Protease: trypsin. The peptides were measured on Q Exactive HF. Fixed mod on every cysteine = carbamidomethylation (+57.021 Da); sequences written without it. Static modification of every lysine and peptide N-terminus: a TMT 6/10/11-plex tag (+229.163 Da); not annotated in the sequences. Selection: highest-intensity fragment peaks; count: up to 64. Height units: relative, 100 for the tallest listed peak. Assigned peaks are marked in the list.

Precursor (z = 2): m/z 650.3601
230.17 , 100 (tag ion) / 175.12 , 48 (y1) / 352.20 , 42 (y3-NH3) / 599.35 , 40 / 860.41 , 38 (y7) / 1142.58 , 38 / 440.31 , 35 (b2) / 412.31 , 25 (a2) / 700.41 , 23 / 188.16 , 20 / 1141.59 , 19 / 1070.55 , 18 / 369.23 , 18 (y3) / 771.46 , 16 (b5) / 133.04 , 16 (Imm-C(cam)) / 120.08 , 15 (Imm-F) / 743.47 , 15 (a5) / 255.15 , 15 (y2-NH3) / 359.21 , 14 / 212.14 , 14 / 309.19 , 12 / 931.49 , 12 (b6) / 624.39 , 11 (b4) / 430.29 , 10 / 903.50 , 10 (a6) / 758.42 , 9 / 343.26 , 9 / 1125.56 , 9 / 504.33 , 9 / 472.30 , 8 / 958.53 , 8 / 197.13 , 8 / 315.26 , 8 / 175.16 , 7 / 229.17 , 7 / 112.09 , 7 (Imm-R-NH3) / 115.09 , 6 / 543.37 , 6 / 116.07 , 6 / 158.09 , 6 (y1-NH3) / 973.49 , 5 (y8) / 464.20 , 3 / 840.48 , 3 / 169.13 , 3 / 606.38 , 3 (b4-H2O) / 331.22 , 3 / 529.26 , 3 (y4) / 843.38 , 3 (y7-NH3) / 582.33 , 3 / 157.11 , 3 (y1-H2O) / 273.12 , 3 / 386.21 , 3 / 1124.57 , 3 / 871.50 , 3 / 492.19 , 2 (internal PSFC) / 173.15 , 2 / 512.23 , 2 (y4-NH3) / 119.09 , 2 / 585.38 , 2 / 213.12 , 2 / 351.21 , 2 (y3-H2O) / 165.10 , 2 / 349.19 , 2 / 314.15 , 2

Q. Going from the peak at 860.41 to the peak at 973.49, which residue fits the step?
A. The observed gap, 113.08, agrees with the residue mass of leucine or isoleucine (L/I), 113.08.

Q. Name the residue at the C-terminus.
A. Arginine, R.

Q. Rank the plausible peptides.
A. PLPSFCPPR, almost certain

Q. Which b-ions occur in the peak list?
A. b2, b4, b5 and b6.

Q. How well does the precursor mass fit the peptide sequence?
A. The theoretical m/z is 650.3577, which gives an error of +3.7 ppm.

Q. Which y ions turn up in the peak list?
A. y1, y3, y4, y7 and y8.